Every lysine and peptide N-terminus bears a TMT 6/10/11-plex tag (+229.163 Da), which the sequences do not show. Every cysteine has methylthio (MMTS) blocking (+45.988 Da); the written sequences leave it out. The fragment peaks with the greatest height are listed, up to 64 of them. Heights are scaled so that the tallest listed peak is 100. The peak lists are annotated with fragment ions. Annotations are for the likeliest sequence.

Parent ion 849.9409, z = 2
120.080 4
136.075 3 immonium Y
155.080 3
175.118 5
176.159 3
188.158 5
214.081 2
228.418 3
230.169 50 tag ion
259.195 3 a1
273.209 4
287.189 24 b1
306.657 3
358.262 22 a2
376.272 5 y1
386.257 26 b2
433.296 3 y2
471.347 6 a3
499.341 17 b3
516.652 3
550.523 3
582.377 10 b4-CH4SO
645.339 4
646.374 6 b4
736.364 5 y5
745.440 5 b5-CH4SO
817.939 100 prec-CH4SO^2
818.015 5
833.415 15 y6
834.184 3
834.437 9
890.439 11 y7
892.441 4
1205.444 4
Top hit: GVLM[Oxidation]YGPPGCGK (0.99)
Modified residues: oxidation on M4 | Monoisotopic mass: 1697.8709 Da | Precursor mass error: -2.1 ppm | Cleavages seen: 9 of 11 | From protein: 26S proteasome regulatory subunit 6B (Psmc4, P54775) | Protein positions: 201-212

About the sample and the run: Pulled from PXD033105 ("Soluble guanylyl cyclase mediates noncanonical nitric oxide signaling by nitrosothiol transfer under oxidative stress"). The study covers Mus musculus and Rattus norvegicus. Proteins were proteolysed with trypsin. The instrument used was Q Exactive HF.